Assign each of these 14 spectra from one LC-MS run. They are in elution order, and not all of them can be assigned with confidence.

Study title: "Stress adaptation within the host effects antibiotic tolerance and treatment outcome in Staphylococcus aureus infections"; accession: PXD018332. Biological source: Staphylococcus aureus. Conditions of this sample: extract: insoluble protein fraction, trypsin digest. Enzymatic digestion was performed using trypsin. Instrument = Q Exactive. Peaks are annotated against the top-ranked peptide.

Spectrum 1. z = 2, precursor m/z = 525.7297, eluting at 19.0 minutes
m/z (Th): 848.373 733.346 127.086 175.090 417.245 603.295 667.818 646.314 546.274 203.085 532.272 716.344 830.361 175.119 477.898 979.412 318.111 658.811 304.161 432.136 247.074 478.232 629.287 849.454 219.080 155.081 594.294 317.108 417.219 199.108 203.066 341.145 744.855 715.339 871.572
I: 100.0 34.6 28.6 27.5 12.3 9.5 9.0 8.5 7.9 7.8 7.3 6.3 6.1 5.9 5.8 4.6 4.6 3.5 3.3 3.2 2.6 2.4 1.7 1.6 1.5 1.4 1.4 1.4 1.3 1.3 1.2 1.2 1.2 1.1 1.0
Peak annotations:
y1+ 175.119
y2+ 304.161
y3+ 417.245
y4+ 532.272
y5+ 646.314
y6+ 733.346
y7+ 848.373
y8+ 979.412
b2+ 203.085
b3+ 318.111
y5-NH3+ 629.287
y6-H2O+ 715.339
y7-H2O+ 830.361
a2+ 175.090
int(DS) 203.066
int(MD-CO) 219.080
int(MD) 247.074
int(DSN) 317.108
int(DSND) 432.136
Peptide matches: {"AMDSNDIER": "low, 50%", "AMDSNDLER": "low, 50%"}
Leucine and isoleucine cannot be told apart here.
Precursor neutral mass: 1049.445 Da

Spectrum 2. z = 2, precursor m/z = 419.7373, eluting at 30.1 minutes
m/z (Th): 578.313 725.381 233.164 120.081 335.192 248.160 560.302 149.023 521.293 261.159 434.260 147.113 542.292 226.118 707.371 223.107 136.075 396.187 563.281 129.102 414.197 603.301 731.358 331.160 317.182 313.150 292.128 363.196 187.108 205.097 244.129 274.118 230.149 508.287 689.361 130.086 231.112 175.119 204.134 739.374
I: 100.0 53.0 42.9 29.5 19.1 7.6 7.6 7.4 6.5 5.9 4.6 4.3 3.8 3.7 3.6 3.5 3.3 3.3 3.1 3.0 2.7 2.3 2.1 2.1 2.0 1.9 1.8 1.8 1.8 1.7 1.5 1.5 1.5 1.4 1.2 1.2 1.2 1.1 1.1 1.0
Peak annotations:
y1+ 147.113
y2+ 248.160
y3+ 335.192
y4+ 434.260
y5+ 521.293
y6+ 578.313
y7+ 725.381
y7++ 363.196
b2+ 261.159
y1-H2O+ 129.102
y1-NH3+ 130.086
y2-H2O+ 230.149
y3-H2O+ 317.182
y6-H2O+ 560.302
y7-H2O+ 707.371
a2+ 233.164
int(SV) 187.108
int(FG) 205.097
int(GSV-H2O) 226.118
int(GSV) 244.129
int(FGS-H2O) 274.118
int(FGS) 292.128
int(GSVS) 331.160
immonium F 120.081
Peptide matches: {"LFGSVSTK": "very high, 99%"}
Mods: none
Calculated mass: 837.4596 Da
Mass error: +0.5 ppm
Bonds covered: 7 of 7
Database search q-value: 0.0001
Precursor neutral mass: 837.460 Da

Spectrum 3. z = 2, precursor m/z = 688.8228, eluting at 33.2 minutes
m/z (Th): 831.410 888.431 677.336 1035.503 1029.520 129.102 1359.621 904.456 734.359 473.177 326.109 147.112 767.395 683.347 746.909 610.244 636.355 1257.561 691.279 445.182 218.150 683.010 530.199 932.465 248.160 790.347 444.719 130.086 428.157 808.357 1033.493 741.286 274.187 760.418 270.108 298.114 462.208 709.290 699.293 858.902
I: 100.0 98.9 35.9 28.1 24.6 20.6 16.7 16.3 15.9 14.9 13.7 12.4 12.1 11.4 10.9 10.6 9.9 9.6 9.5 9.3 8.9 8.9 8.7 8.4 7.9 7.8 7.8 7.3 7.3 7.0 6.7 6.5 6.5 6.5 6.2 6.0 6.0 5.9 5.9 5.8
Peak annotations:
y1+ 147.112
y2+ 248.160
y6+ 636.355
y7+ 767.395
y8+ 904.456
y9+ 1033.493
b5+ 610.244
b6+ 741.286
y1-H2O+ 129.102
y1-NH3+ 130.086
Peptide matches: {"DDIEHMSSLTTK": "high, 90%"}
Mods: none
Calculated mass: 1375.6289 Da
Mass error: +1.5 ppm
Bonds covered: 6 of 11
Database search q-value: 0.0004
Precursor neutral mass: 1375.631 Da

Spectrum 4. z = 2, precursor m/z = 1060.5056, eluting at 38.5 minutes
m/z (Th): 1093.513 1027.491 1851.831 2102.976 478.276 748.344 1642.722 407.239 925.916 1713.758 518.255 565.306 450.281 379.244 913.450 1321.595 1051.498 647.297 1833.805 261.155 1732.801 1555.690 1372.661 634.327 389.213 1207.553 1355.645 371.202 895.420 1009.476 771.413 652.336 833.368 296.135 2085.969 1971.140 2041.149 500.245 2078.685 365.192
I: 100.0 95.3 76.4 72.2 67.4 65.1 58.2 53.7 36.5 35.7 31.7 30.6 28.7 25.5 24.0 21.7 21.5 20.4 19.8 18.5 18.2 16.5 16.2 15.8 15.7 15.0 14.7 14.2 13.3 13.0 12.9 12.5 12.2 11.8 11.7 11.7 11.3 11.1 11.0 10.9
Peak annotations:
y2+ 261.155
y3+ 389.213
y4+ 518.255
y5+ 647.297
y6+ 748.344
y7+ 895.420
y9+ 1093.513
y10+ 1207.553
y11+ 1321.595
y13+ 1555.690
y14+ 1642.722
y15+ 1713.758
y16++ 925.916
b4+ 407.239
b5+ 478.276
b6+ 565.306
b7+ 652.336
b9+ 913.450
b10+ 1027.491
b13+ 1372.661
y3-H2O+ 371.202
y4-H2O+ 500.245
y16-NH3+ 1833.805
b7-H2O+ 634.327
b10-H2O+ 1009.476
b13-NH3+ 1355.645
a4+ 379.244
a5+ 450.281
parent-H2O++ 1051.498
int(HAS) 296.135
int(GVHA) 365.192
Peptide matches: {"IGVHASSFNNPTFTEEQNK": "very high, 99%"}
Mods: none
Calculated mass: 2118.9970 Da
Mass error: -0.2 ppm
Bonds covered: 14 of 18
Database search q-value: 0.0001
Precursor neutral mass: 2118.997 Da

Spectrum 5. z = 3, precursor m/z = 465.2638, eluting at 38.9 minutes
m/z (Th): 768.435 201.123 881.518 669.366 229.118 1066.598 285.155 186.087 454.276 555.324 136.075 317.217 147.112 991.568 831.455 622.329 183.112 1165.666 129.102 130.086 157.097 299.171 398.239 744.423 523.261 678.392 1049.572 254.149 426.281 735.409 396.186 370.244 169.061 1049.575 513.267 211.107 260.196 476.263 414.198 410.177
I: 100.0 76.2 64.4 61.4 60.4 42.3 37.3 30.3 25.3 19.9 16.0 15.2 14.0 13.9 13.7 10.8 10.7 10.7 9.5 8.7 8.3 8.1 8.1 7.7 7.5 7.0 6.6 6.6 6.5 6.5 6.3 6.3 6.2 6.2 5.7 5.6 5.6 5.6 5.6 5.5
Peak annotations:
y1+ 147.112
y2+ 260.196
y3+ 317.217
y4+ 454.276
y5+ 555.324
y6+ 669.366
y7+ 768.435
y8+ 881.518
y10+ 1066.598
y11+ 1165.666
b2+ 229.118
b5+ 513.267
y1-H2O+ 129.102
y1-NH3+ 130.086
y9-H2O+ 991.568
y10-NH3+ 1049.575
b2-H2O+ 211.107
a2+ 201.123
int(VG) 157.097
int(GQ) 186.087
int(VGQ) 285.155
int(GQI) 299.171
int(VGQI) 398.239
int(NTHG) 410.177
int(EVGQ) 414.198
Peptide matches: {"VEVGQIVNTHGIK": "very high, 99%"}
Mods: none
Calculated mass: 1392.7725 Da
Mass error: -2.1 ppm
Bonds covered: 10 of 12
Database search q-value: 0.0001
Precursor neutral mass: 1392.770 Da

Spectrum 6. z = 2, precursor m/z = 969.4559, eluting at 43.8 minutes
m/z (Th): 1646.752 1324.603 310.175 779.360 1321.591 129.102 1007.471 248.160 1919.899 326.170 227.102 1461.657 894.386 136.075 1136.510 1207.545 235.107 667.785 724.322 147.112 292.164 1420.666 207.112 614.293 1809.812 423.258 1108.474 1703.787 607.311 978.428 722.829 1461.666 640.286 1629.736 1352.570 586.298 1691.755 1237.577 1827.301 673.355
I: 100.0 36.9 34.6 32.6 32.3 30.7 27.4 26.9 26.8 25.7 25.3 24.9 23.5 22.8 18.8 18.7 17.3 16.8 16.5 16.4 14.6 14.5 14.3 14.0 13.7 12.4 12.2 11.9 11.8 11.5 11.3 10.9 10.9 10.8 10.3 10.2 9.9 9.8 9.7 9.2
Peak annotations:
y1+ 147.112
y2+ 248.160
y5+ 607.311
y7+ 779.360
y8+ 894.386
y9+ 1007.471
y10+ 1136.510
y11+ 1207.545
y12+ 1321.591
y13+ 1420.666
y15+ 1646.752
y16+ 1809.812
b2+ 292.164
y1-H2O+ 129.102
y15-NH3+ 1629.736
int(PE) 227.102
int(PEV) 326.170
immonium Y 136.075
Peptide matches: {"KYPEVNAEIDGDDMITK": "high, 90%"}
Mods: none
Calculated mass: 1936.9088 Da
Mass error: -6.0 ppm
Bonds covered: 12 of 16
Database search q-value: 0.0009
Precursor neutral mass: 1936.897 Da

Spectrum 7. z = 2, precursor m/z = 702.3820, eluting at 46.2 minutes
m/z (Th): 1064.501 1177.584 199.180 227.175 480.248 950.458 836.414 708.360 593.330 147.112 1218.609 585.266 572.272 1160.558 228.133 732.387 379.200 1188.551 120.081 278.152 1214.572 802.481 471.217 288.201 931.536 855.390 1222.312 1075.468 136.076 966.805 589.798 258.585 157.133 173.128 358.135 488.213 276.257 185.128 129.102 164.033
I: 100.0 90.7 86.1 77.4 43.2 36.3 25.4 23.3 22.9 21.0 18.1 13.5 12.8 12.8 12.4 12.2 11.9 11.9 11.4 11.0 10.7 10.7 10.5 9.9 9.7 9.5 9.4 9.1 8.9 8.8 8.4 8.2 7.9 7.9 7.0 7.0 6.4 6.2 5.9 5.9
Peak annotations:
y1+ 147.112
y2+ 278.152
y3+ 379.200
y4+ 480.248
y5+ 593.330
y6+ 708.360
y7+ 836.414
y8+ 950.458
y9+ 1064.501
y10+ 1177.584
b2+ 227.175
y1-H2O+ 129.102
y10-NH3+ 1160.558
a2+ 199.180
int(IN) 228.133
int(NQD) 358.135
int(NQDI) 471.217
Peptide matches: {"ILINNQDITTMK": "very high, 99%"}
Mods: none
Calculated mass: 1402.7490 Da
Mass error: +0.3 ppm
Bonds covered: 10 of 11
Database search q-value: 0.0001
Precursor neutral mass: 1402.749 Da

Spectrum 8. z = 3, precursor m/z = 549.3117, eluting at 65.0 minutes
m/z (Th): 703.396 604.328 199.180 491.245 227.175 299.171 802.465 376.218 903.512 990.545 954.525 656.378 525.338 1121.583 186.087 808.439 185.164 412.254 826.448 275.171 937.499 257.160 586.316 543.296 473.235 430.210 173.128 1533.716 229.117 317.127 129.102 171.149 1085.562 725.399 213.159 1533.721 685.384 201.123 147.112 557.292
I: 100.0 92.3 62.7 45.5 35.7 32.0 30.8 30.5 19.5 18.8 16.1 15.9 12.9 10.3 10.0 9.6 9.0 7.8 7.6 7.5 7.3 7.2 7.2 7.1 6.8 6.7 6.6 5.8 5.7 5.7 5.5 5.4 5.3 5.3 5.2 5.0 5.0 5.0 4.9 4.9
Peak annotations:
y1+ 147.112
y2+ 275.171
y3+ 376.218
y4+ 491.245
y5+ 604.328
y6+ 703.396
y7+ 802.465
y8+ 903.512
y9+ 990.545
y10+ 1121.583
b2+ 227.175
b5+ 525.338
b6+ 656.378
y1-H2O+ 129.102
y2-H2O+ 257.160
y4-H2O+ 473.235
y5-H2O+ 586.316
y6-H2O+ 685.384
b7-H2O+ 725.399
b8-H2O+ 826.448
a2+ 199.180
int(TV-CO) 173.128
int(VL-CO) 185.164
int(GQ) 186.087
int(TV) 201.123
int(VL) 213.159
int(LD) 229.117
int(LGQ) 299.171
int(GQM) 317.127
int(ILGQ) 412.254
int(LGQM) 430.210
Peptide matches: {"LILGQMSTVVLDTQK": "very high, 99%"}
Mods: none
Calculated mass: 1644.9120 Da
Mass error: +0.7 ppm
Bonds covered: 11 of 14
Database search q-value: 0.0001
Precursor neutral mass: 1644.913 Da

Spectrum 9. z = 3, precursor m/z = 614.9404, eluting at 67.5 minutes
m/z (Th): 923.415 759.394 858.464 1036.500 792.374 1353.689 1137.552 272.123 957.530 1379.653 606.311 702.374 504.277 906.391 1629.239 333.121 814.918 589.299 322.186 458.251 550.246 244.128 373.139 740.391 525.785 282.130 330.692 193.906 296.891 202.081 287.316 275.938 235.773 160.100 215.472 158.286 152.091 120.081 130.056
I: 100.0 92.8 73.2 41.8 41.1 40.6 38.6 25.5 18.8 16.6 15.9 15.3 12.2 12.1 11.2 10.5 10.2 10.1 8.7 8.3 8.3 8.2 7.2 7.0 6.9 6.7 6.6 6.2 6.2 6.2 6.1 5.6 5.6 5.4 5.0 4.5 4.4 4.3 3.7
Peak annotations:
y2+ 322.186
y4+ 606.311
y6+ 792.374
y7+ 923.415
y8+ 1036.500
y9+ 1137.552
y11+ 1379.653
b3+ 333.121
y7-NH3+ 906.391
int(SN) 202.081
immonium F 120.081
Peptide matches: {"MSNMNQTIMDAFHFR": "very high, 99%"}
Mods: none
Calculated mass: 1841.8011 Da
Mass error: -1.0 ppm
Bonds covered: 8 of 14
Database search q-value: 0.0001
Precursor neutral mass: 1841.799 Da

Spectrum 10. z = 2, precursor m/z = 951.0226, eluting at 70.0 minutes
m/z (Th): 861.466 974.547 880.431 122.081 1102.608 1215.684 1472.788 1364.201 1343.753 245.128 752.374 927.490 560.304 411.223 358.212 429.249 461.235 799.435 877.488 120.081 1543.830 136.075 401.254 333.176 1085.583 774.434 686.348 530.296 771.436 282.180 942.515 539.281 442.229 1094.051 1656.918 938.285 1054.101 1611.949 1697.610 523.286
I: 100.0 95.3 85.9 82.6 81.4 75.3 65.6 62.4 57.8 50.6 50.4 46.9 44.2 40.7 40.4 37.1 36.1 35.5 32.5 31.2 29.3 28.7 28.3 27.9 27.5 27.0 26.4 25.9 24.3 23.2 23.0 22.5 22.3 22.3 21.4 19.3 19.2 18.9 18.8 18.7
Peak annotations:
y3+ 333.176
y4+ 461.235
y5+ 560.304
y7+ 774.434
y8+ 861.466
y9+ 974.547
y10+ 1102.608
y11+ 1215.684
y12+ 1343.753
y13+ 1472.788
y14+ 1543.830
y15+ 1656.918
y16++ 877.488
b2+ 245.128
b3+ 358.212
b4+ 429.249
b6+ 686.348
b7+ 799.435
b8+ 927.490
y10-NH3+ 1085.583
a4+ 401.254
a7+ 771.436
parent-NH3++ 942.515
int(PLA) 282.180
int(PLAE) 411.223
int(LAEQ) 442.229
int(PLAEQ) 539.281
immonium F 120.081
Peptide matches: {"FPLAEQIQISTLVQGEK": "very high, 99%"}
Mods: none
Calculated mass: 1900.0306 Da
Mass error: +0.0 ppm
Bonds covered: 13 of 16
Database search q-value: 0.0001
Precursor neutral mass: 1900.031 Da

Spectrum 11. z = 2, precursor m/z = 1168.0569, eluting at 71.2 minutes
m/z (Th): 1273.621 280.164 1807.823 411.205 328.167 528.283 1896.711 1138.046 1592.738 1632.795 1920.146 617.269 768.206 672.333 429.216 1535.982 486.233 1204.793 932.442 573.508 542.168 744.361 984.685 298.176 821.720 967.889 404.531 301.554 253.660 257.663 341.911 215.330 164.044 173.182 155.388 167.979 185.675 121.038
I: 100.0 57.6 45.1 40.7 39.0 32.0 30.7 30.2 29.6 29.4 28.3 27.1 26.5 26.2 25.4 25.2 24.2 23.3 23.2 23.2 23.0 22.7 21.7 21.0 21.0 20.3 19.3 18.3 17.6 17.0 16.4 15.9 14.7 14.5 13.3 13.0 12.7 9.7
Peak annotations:
y4+ 486.233
y5+ 617.269
y11+ 1273.621
y16+ 1807.823
b3+ 328.167
b4+ 429.216
b5+ 528.283
b7+ 744.361
b4-H2O+ 411.205
int(PVT-H2O) 280.164
int(PVT) 298.176
Peptide matches: {"MPVTVSEGFNPEFLAVMSHDK": "high, 90%"}
Mods: none
Calculated mass: 2334.1024 Da
Mass error: -1.4 ppm
Bonds covered: 7 of 20
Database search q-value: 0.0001
Precursor neutral mass: 2334.099 Da

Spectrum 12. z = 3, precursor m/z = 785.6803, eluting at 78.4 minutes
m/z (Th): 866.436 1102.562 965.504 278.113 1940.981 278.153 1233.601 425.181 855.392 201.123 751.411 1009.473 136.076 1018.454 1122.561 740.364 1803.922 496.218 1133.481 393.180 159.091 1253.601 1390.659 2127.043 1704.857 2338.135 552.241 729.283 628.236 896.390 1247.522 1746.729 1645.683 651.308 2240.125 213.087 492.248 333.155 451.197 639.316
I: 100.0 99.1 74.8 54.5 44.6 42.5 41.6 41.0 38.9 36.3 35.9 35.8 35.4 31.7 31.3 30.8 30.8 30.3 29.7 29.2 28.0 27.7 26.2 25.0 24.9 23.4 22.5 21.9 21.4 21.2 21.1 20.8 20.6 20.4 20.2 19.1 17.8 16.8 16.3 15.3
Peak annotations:
y2+ 278.153
y3+ 393.180
y4+ 492.248
y5+ 639.316
y6+ 740.364
y7+ 855.392
y8+ 1018.454
y9+ 1133.481
y10+ 1247.522
y13+ 1645.683
y14+ 1746.729
b2+ 278.113
b3+ 425.181
b4+ 496.218
int(NFA) 333.155
int(PDWND) 628.236
immonium Y 136.076
immonium W 159.091
Peptide matches: {"YNFAITPDWNDYDTFVDMK": "very high, 99%"}
Mods: none
Calculated mass: 2354.0201 Da
Mass error: -0.5 ppm
Bonds covered: 14 of 18
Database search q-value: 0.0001
Precursor neutral mass: 2354.019 Da

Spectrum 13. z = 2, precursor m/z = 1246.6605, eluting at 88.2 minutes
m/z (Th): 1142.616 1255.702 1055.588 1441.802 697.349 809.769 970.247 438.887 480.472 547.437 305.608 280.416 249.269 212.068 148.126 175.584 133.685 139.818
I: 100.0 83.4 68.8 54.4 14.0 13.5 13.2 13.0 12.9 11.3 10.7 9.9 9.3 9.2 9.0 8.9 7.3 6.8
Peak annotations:
y10+ 1055.588
y11+ 1142.616
y12+ 1255.702
y14+ 1441.802
Peptide matches: {"VLMLENSTYSVISPEGAAALLWK": "low, 60%", "something else": "low, 40%"}
Precursor neutral mass: 2491.306 Da

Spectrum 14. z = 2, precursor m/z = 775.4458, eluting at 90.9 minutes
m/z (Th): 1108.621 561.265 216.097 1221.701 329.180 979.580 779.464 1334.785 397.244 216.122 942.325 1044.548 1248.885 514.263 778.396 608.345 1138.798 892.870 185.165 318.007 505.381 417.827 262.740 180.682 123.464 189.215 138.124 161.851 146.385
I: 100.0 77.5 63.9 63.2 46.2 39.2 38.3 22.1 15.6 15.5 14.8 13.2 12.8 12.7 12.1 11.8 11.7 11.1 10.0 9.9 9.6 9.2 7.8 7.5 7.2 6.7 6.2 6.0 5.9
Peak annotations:
y7+ 779.464
y9+ 979.580
y10+ 1108.621
y11+ 1221.701
y12+ 1334.785
b2+ 216.097
b3+ 329.180
Peptide matches: {"TNLLESIYTLALAK": "high, 90%"}
Mods: none
Calculated mass: 1548.8763 Da
Mass error: +0.5 ppm
Bonds covered: 5 of 13
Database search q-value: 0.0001
Precursor neutral mass: 1548.877 Da